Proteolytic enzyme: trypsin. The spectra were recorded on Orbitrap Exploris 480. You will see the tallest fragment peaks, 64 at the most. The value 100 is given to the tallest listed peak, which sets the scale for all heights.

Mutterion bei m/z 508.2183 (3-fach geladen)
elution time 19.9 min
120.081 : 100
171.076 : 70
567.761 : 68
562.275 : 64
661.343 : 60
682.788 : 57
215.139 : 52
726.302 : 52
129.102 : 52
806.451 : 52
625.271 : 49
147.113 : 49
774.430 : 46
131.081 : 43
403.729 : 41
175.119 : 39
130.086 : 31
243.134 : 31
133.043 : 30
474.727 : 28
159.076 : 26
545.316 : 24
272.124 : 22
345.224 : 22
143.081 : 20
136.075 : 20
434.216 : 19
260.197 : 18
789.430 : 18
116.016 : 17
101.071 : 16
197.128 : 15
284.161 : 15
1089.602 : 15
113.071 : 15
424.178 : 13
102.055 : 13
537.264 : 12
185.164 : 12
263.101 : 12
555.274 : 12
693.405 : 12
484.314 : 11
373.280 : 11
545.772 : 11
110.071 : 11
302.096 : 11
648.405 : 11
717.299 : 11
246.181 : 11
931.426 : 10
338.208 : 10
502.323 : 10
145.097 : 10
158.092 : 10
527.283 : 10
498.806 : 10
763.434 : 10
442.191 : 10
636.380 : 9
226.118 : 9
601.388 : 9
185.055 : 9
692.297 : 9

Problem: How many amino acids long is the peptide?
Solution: Number of residues: 12.

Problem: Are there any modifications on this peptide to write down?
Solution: Yes, it has carbamidomethylation on C9.

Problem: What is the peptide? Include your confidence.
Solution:
- ASDDGEYRC[Carbamidomethyl]FFR: 0.99

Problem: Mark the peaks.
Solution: 102.06 (imm E) | 120.08 (imm F) | 131.08 (a2) | 133.04 (imm C(cam)) | 136.08 (imm Y) | 158.09 (y1-NH3) | 159.08 (b2) | 175.12 (y1) | 302.10 (int. DGE) | 474.73 (y6 2+) | 567.76 (y8 2+) | 625.27 (y9 2+) | 682.79 (y10 2+) | 717.30 (y11-H2O 2+) | 726.30 (y11 2+) | 931.43 (y6-NH3)